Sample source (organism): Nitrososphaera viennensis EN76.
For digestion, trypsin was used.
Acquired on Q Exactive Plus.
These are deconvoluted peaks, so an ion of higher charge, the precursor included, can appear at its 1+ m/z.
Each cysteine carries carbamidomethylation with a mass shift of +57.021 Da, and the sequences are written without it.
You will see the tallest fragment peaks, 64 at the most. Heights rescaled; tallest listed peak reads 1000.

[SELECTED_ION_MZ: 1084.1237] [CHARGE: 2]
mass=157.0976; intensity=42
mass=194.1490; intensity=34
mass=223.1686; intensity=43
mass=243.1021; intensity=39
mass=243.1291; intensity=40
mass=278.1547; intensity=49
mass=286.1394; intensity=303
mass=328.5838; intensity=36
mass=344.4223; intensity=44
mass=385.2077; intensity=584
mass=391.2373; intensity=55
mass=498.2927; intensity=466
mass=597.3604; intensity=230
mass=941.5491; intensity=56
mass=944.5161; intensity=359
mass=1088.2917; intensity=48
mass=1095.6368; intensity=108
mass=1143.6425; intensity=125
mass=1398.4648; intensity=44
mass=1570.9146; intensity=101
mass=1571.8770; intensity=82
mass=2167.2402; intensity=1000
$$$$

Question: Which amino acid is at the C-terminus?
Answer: K = lysine.

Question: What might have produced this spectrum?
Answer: (+43.01)-IEVLVADKLAKPIIDDIMK 90%

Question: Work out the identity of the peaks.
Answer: 278.15 [y2]; 391.24 [y3]; 944.52 [y8]; 1143.64 [y10]; 941.55 [y17++]; 157.10 [b1]; 286.14 [b2]; 385.21 [b3]; 498.29 [b4]; 597.36 [b5]; 1095.64 [b10]; 2167.24 [precursor]

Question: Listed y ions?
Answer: y2, y3, y8, y10 and y17.

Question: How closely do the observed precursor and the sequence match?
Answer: The expected m/z is 1084.1240, making the error -0.2 ppm.

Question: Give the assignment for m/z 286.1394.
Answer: The signal at m/z 286.1394 is annotated b2: the first 2 residues (IE), charge 1+.